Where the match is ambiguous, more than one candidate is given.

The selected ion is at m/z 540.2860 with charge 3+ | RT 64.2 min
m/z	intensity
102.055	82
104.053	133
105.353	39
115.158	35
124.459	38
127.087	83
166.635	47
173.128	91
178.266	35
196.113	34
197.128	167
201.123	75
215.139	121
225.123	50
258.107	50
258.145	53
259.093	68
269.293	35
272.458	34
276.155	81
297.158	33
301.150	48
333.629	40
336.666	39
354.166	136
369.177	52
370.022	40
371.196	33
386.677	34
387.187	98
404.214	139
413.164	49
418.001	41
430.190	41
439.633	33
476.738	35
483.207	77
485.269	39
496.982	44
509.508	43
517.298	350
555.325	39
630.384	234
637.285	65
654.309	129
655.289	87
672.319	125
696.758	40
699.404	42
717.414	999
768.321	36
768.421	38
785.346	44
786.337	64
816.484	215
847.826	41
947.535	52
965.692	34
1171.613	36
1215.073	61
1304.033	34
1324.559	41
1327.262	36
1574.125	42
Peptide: ELEEK[Carbamyl]MVSLLQEK, probability 98%
Modified residues: carbamylation on K5; Elemental formula: C69H119N17O25S; Calculated mass: 1617.8284 Da; Measured neutral mass: 1617.836 Da; Order taken from the database: E1-K5, E12-K13
Fragment annotation: 102.06 [a1], 104.05 [imm M], 173.13 [internal SL-CO], 201.12 [internal SL], 215.14 [a2], 225.12 [b2-H2O], 258.11 [internal QE], 258.15 [y2-H2O], 259.09 [internal EE], 276.16 [y2], 301.15 [internal EK[Carbamyl]], 336.67 [b5(2+)], 354.17 [b3-H2O], 387.19 [y3-NH3], 404.21 [y3], 430.19 [internal EEK[Carbamyl]], 483.21 [b4-H2O], 517.30 [y4], 630.38 [y5], 654.31 [b5-H2O], 655.29 [b5-NH3], 672.32 [b5], 699.40 [y6-H2O], 717.41 [y6], 785.35 [b6-H2O], 786.34 [b6-NH3], 816.48 [y7]

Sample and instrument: Sample organism: Homo sapiens. The sample: clinical group: histologically normal; time: adult; material: heart; extract: basic reversed-phase peptide fractionation; method: basic reversed-phase fractionation, LTQ Orbitrap Velos; fraction: 06. Digestion: trypsin. MS2 fragmentation method: HCD.